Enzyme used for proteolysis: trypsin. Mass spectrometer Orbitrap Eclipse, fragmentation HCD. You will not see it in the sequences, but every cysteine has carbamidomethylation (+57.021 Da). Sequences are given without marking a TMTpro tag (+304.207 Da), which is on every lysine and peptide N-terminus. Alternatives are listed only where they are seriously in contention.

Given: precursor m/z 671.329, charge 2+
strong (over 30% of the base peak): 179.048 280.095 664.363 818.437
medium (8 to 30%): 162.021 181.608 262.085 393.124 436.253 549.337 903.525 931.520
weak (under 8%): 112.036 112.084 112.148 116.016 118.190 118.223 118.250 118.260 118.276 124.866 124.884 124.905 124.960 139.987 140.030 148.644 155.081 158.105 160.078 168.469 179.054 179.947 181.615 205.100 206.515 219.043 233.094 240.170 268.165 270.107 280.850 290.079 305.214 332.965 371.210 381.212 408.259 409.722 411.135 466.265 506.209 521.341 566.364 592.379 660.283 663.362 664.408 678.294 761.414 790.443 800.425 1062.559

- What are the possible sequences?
  * MLDPGLMTC	0.99

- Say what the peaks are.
  int PG = 155.08, y1 = 179.05, int MT-CO = 205.10, int MT = 233.09, y2-H2O = 262.09, int PGL = 268.17, int DPG = 270.11, y2 = 280.10, whole tag = 305.21, y3-H2O = 393.12, a1 = 408.26, y3 = 411.14, b1 = 436.25, y4-H2O = 506.21, a2 = 521.34, b2 = 549.34, y6-H2O = 660.28, b3 = 664.36, y6 = 678.29, b4 = 761.41, a5 = 790.44, b5-H2O = 800.43, b5 = 818.44, a6 = 903.53, b6 = 931.52, b7 = 1062.56

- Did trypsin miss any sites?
  Zero.